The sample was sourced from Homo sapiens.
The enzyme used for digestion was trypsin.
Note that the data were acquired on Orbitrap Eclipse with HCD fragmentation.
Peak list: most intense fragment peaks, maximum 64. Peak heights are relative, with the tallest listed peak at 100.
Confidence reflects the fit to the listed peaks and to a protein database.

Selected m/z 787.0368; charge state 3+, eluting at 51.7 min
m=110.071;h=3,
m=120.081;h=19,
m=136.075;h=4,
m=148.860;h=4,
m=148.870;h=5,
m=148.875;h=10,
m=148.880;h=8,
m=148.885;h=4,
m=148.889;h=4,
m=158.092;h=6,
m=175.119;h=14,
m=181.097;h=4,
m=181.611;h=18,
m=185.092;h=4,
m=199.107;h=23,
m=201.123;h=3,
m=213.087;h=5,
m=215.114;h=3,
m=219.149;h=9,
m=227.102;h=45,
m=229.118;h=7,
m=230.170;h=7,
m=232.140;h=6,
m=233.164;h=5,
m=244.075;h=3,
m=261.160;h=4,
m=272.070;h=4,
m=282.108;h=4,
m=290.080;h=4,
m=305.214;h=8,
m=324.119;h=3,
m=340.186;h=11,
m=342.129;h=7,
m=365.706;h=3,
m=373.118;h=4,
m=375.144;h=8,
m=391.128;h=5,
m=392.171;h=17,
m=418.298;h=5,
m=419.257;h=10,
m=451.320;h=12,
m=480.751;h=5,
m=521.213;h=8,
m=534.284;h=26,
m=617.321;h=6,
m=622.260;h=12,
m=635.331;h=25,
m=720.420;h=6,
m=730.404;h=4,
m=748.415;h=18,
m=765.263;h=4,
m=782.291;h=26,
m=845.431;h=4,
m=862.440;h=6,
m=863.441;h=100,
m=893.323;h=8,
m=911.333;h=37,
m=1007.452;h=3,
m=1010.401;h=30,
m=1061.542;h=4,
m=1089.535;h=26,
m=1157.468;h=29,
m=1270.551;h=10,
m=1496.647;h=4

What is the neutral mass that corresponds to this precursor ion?
A neutral mass of 2358.089 Da follows from (m/z − 1.00728) × 3.

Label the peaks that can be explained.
{"175.119": "y1", "232.140": "y2", "392.171": "y3", "521.213": "y4", "622.260": "y5", "782.291": "y6", "911.333": "y7", "1010.401": "y8", "1157.468": "y9", "1270.551": "y10", "1496.647": "y12", "419.257": "b1", "534.284": "b2", "635.331": "b3", "748.415": "b4", "863.441": "b5", "1089.535": "b7", "158.092": "y1-17", "215.114": "y2-17", "375.144": "y3-17", "765.263": "y6-17", "893.323": "y7-18", "617.321": "b3-18", "730.404": "b4-18", "845.431": "b5-18", "720.420": "a4", "1061.542": "a7", "185.092": "int DP-28", "199.107": "int PE-28", "201.123": "int LD-28", "213.087": "int DP", "227.102": "int PE", "229.118": "int LD", "233.164": "int LF-28", "261.160": "int LF", "272.070": "int EC[Carbamidomethyl]-18", "290.080": "int EC[Carbamidomethyl]", "324.119": "int DPE-18", "340.186": "int PEL", "342.129": "int DPE", "373.118": "int EC[Carbamidomethyl]T-18", "391.128": "int EC[Carbamidomethyl]T", "120.081": "Imm-F", "305.214": "intact tag"}

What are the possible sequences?
[TMTpro]-NDTLDPELFVEC[Carbamidomethyl]TEC[Carbamidomethyl]GR
Confidence: secure

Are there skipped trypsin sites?
No, none.